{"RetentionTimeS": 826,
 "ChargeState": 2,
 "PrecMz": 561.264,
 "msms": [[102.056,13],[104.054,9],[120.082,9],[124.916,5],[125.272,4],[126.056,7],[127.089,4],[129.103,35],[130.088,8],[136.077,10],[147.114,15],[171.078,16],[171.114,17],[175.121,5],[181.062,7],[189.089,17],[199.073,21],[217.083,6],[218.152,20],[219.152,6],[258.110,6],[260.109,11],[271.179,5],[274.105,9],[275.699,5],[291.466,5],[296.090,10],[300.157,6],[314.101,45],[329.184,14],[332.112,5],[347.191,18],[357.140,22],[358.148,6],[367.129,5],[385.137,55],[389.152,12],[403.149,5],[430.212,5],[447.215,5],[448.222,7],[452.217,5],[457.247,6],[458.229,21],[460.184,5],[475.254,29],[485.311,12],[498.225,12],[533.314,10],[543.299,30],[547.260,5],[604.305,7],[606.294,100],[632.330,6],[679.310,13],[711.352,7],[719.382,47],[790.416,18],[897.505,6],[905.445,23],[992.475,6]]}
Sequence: ESDALMQEAK
Match probability: 99%
Molecular formula: C45H76N12O19S; Protein match: RimK family alpha-L-glutamate ligase (C3Y92_10880, A0A4P6HR09); Location: 336-345; Residues the ladder does not order: none
Ions assigned: y5 606.29, b4-H2O 385.14, y6 719.38, b3-H2O 314.10, y1-H2O 129.10, y4 475.25, y8 905.45, y4-NH3 458.23, b2-H2O 199.07, y2 218.15, y3 347.19, y7 790.42, a2 189.09, y1 147.11, y3-H2O 329.18, a1 102.06, int MQE 389.15, b5-H2O 498.23, int MQ 260.11, int SDA 274.11, immonium M 104.05, y1-NH3 130.09, b2 217.08, y9 992.48, y4-H2O 457.25, int QE 258.11, int DAL 300.16, b4 403.15, b3 332.11

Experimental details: Conditions of this sample: material: cells; genotype: wild type; treatment: electron donor: ethanol; dose: 20 mM; medium: sulfate basal medium with cobalt and vitamin B12; time: mid-exponential phase. The proteins underwent trypsin digestion. The peptide ions were fragmented by HCD; the mass spectrometer was Orbitrap Exploris 480.